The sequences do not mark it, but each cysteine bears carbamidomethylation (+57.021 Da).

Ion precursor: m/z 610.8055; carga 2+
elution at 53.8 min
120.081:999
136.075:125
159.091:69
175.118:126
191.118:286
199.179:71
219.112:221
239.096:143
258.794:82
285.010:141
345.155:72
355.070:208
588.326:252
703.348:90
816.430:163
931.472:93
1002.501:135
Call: FAADIDWVQR
How sure: secure
Modifications: none
Molecular formula: C56H81N15O16
Matched intensity: 74%
Cleavages seen: 6 of 9
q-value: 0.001
Marked peaks: 120.081: Imm-F, 159.091: Imm-W, 175.118: y1, 191.118: a2, 219.112: b2, 588.326: y4, 703.348: y5, 816.430: y6, 931.472: y7, 1002.501: y8

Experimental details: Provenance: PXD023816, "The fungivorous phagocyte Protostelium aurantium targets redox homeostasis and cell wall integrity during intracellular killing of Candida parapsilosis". The study's record names Lodderomyces parapsilosis and Planoprotostelium fungivorum. Amoebae sonicated; granule-enriched pellet extracted with 2% acetic acid, concentrated (10 kDa filter), reduced, alkylated, precipitated, trypsin/LysC digested; nano-LC (Acclaim PepMap C18, 50 cm) on Q Exactive HF, positive mode, data-dependent Top15 HCD. Recorded for this sample: material: amoeba trophozoite cytoplasmic granules; medium: 2 mM phosphate buffer with Candida parapsilosis as food; extract: 2% acetic acid extract of membrane pellet, 10 kDa concentrated. Protease: trypsin. Acquisition instrument: Q Exactive HF.